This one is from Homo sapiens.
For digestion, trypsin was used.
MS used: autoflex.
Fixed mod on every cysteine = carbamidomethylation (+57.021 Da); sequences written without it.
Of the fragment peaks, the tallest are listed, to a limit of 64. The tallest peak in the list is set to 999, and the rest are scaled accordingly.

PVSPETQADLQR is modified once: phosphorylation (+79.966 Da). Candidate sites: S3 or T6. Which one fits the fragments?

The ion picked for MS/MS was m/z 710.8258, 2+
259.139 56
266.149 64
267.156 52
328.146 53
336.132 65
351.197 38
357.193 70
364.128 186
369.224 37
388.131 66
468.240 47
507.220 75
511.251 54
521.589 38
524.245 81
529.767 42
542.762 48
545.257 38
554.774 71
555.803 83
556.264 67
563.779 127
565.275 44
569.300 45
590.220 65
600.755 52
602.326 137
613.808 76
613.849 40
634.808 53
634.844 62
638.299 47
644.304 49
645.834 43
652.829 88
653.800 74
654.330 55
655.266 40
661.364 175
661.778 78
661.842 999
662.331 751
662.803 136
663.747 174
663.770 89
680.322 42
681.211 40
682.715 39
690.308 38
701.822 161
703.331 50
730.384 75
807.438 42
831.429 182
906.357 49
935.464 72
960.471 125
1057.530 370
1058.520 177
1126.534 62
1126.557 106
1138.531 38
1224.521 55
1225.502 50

Placement on S3 fits b3 at 364.128, y7 at 831.429 and y9 at 1057.530; placement on T6 does not. The site turns out to be S3: PVS(ph)PETQADLQR.

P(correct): 99%
Ions assigned: y5 at 602.326, y6 at 730.384, y7 at 831.429, y8 at 960.471, y9 at 1057.530, y10 at 1224.521, b3 at 364.128, b5 at 590.220, y10-H3PO4 at 1126.557, y10-H3PO4++ at 563.779, b3-H3PO4 at 266.149, a3 at 336.132, parent-H3PO4++ at 661.842, parent-H2O++ at 701.822